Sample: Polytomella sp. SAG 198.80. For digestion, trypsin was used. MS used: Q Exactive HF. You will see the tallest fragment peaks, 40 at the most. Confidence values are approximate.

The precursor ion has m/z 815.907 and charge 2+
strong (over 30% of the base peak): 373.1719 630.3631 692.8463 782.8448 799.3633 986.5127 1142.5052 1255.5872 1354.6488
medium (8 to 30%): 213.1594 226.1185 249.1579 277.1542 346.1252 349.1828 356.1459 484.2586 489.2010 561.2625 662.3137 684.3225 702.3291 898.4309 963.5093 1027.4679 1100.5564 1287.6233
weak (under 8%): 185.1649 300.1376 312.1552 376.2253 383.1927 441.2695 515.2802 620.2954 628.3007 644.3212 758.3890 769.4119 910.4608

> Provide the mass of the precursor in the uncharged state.
1629.799 Da, i.e. (m/z − 1.00728) × 2.

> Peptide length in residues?
The peptide has 14 residues.

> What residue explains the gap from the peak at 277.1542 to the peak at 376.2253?
Peak-to-peak difference 99.0711; matches valine (V), residue mass 99.0684.

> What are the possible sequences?
IYVIDEVHTPDSSR (very high, 99%)

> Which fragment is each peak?
185.1649 -> VI-CO internal, 213.1594 -> VI internal, 249.1579 -> a2+, 277.1542 -> b2+, 349.1828 -> y3+, 376.2253 -> b3+, 561.2625 -> y5+, 628.3007 -> y11++, 662.3137 -> y6+, 799.3633 -> y7+, 898.4309 -> y8+, 1027.4679 -> y9+, 1142.5052 -> y10+, 1255.5872 -> y11+, 1354.6488 -> y12+

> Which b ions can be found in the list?
b2 and b3.